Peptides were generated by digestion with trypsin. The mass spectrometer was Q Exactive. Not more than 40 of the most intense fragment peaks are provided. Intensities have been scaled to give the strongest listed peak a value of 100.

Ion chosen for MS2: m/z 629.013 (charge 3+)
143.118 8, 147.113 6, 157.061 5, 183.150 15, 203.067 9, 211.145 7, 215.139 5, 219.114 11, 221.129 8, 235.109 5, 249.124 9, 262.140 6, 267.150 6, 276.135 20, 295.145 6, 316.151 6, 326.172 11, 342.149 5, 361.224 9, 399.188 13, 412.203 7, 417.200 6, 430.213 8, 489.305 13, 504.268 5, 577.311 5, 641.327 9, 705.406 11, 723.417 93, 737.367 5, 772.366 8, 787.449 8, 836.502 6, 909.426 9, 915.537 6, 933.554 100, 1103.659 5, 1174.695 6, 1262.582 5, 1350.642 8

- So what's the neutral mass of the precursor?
  Neutral mass: 1884.017 Da; formula: (m/z − 1.00728) × 3.

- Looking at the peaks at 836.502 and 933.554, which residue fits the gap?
  It works out to 97.052, which fits proline (P) (residue mass 97.053).

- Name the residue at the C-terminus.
  K = lysine.

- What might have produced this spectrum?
  SDLTFFAGIPLPHGATLK (0.99)

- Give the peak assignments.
  y1 147.11 | internal IP-CO 183.15 | b2 203.07 | internal IP 211.15 | internal LT 215.14 | internal FA 219.11 | internal TF-CO 221.13 | internal TF 249.12 | internal FF-CO 267.15 | internal FAG 276.14 | internal FF 295.15 | b3 316.15 | b4-H2O 399.19 | b4 417.20 | y5 489.31 | internal PHGATL 577.31 | y7-H2O 705.41 | y7 723.42 | y8 836.50 | y9-H2O 915.54 | y9 933.55 | y11 1103.66 | y12 1174.70
Probably co-isolated: QVMAPLDFEMAQELHMHLEDK [z=4] - y2 262.14 | b4 430.21 | y4 504.27 | y5 641.33 | y6 772.37 | y7 909.43 | y11 1350.64